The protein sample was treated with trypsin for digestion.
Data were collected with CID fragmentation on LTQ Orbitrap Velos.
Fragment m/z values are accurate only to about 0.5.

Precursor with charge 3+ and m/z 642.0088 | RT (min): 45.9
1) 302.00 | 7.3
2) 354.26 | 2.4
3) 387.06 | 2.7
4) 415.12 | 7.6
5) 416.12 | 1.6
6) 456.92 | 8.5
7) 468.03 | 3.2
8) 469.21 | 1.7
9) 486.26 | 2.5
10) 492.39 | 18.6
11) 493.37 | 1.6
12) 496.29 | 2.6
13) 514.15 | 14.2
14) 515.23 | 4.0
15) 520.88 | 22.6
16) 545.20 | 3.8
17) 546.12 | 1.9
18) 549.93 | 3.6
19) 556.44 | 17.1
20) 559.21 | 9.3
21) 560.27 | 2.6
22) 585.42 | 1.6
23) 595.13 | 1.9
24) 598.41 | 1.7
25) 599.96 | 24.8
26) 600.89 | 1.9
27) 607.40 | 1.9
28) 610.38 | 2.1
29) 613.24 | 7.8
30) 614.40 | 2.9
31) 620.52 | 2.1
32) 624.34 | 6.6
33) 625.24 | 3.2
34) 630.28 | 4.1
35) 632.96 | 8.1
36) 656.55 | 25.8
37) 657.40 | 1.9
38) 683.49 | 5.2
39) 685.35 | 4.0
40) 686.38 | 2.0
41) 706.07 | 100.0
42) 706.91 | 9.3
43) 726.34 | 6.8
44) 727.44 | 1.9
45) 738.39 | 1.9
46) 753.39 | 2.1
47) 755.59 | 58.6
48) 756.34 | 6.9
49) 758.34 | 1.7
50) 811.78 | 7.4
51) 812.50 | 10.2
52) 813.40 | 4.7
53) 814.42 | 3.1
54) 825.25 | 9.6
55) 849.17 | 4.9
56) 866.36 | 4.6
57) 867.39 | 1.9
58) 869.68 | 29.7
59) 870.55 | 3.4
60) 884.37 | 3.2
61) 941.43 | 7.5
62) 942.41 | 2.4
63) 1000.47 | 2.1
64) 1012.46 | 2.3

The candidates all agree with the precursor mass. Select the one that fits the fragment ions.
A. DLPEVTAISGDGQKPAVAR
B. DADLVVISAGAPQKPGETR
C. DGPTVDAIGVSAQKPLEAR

Candidate B, DADLVVISAGAPQKPGETR.

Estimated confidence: confident, 99%
Fragment annotation: 302.00 [b3] | 415.12 [b4] | 416.12 [b4 isotope] | 456.92 [y8^2+] | 492.39 [y9^2+] | 514.15 [b5] | 515.23 [b5 isotope] | 520.88 [y10^2+] | 556.44 [y11^2+] | 559.21 [y5] | 560.27 [y5 isotope] | 599.96 [y12^2+] | 613.24 [b6] | 614.40 [b6 isotope] | 656.55 [y13^2+] | 683.49 [b14^2+] | 706.07 [y14^2+] | 726.34 [b7] | 727.44 [b7 isotope] | 755.59 [y15^2+] | 825.25 [b17^2+] | 869.68 [y17^2+] | 884.37 [b9] | 941.43 [b10] | 942.41 [b10 isotope] | 1012.46 [b11]